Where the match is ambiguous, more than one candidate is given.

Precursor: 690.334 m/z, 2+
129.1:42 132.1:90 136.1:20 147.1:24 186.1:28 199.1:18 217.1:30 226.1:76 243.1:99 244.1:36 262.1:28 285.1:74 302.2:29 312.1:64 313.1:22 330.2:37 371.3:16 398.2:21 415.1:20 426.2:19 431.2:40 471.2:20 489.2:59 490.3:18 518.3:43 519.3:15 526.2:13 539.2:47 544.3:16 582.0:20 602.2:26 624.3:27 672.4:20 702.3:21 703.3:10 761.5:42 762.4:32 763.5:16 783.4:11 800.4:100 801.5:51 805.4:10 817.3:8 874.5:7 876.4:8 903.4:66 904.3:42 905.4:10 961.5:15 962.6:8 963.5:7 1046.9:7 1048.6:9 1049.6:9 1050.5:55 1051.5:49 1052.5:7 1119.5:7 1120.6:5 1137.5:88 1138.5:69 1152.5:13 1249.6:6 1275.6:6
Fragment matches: 800.4 = y(7) | 243.1 = b(2) | 1137.5 = y(10) | 226.1 = b(2)-NH3 | 1138.5 = y(10) iso1 | 903.4 = y(8) | 312.1 = b(3)-H2O | 489.2 = y(4) | 1050.5 = y(9) | 801.5 = y(7) iso1 | 904.3 = y(8) iso1 | 129.1 = y(1)-H2O | 330.2 = b(3) | 302.2 = a(3) | 262.1 = y(2) | 624.3 = y(11)-H2O^2+ | 602.2 = y(5) | 147.1 = y(1) | 471.2 = y(4)-H2O | 490.3 = y(4) iso1 | 783.4 = y(7)-NH3 | 703.3 = y(6) | 1119.5 = y(10)-H2O | 874.5 = b(8)-NH3
Proposed sequence: NQSFCPTINLDK
ID confidence: secure
Explained intensity: 54% | Neutral mass: 1378.653 Da

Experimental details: Derived from Xenopus laevis. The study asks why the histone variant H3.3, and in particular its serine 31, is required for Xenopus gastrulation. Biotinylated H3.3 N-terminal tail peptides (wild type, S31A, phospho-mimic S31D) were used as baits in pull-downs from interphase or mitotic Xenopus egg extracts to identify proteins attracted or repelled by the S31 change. Sample conditions: material: egg extract; extract: biotinylated H3.3 N-terminal tail peptide pull-down, streptavidin beads. Enzyme: trypsin. Mass spectrometer Orbitrap Fusion, fragmentation HCD. Fragment m/z values are accurate only to about 0.5.